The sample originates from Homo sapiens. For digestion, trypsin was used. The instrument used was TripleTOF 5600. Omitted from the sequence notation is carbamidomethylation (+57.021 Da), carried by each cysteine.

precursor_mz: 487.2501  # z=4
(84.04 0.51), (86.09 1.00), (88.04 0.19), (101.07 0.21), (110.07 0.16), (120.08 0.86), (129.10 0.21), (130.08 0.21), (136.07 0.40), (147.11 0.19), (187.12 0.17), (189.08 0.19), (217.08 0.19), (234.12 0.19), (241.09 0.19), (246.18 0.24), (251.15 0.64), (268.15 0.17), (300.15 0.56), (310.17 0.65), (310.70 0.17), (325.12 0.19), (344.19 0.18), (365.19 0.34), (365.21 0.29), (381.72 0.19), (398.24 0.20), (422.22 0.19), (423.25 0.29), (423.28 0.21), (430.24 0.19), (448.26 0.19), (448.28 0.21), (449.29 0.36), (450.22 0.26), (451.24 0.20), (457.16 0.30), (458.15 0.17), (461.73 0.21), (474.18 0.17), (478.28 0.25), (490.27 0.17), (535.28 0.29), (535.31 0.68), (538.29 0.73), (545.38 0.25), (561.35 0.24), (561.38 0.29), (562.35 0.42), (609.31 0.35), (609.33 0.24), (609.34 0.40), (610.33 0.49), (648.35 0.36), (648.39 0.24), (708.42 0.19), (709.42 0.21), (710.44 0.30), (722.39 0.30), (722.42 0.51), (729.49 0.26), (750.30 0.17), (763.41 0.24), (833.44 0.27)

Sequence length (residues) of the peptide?
17 amino acid residues.

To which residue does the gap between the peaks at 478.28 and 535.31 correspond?
With a residue mass of 57.02, glycine (G) matches the gap of 57.03.

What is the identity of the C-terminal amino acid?
Lysine, written K.

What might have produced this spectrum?
- IHNLGLNCSSQLADLYK (99%)

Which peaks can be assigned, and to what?
86.09 -> imm. L/I | 130.08 -> y1-NH3+ | 147.11 -> y1+ | 251.15 -> b2+ | 268.15 -> b5++ | 310.17 -> y2+ | 381.72 -> b7++ | 398.24 -> internal-NLGL | 422.22 -> internal-HNLG | 423.25 -> y3+ | 461.73 -> b8++ | 478.28 -> b4+ | 535.31 -> b5+ | 538.29 -> y4+ | 609.33 -> y5+ | 648.39 -> b6+ | 833.44 -> y7-NH3+

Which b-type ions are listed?
b2, b4, b5, b6, b7 and b8.

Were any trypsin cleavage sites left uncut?
Count: 0.

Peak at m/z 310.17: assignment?
The ion at m/z 310.17 is y2+, corresponding to the last 2 residues (YK), charge 1+.